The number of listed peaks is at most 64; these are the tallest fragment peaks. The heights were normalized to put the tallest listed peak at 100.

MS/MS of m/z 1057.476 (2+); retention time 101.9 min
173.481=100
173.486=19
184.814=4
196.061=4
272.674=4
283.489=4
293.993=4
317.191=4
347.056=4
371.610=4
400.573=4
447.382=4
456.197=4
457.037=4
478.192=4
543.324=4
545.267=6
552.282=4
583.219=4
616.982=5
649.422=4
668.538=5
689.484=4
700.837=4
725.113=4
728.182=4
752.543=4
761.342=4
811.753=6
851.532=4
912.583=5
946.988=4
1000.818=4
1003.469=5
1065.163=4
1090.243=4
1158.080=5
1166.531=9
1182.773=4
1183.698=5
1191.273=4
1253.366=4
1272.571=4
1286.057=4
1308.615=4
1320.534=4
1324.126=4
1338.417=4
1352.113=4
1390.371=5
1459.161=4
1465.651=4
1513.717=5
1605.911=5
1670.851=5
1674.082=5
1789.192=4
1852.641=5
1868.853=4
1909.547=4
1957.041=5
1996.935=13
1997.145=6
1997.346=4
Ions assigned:
545.267  y5
761.342  y7 +TD
1003.469  y9 +LE
1166.531  y10 +Y
1513.717  y13 +SFL
583.219  b5-H2O
Suggested sequence: EC[Carbamidomethyl]PDVSFLYLETDGSPER [strong]
Molecular formula: C91H136N22O34S
Protein: Thioredoxin domain-containing protein (CHLRE_14g624201v5, A0A2K3CY77)
Location: 161-178
Organism: Chlamydomonas reinhardtii
Precursor neutral mass: 2112.937 Da

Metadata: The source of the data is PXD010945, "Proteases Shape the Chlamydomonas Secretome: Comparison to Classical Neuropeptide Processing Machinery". The sample under study is from Chlamydomonas reinhardtii. Soluble secretome of mating Chlamydomonas reinhardtii gametes (plus and minus mixed) was analysed to find proteases and cleaved extracellular matrix proteins such as pherophorins. Proteins were fractionated by SDS-PAGE gel slices and identified by LC-MS/MS. Runs are replicate secretome preparations without a comparison between conditions. Conditions of this sample: material: soluble secretome of mating gametes; extract: SDS-PAGE gel slice, tryptic digest. Protease: trypsin. Instrument used: Orbitrap Fusion. Fragmentation used: HCD.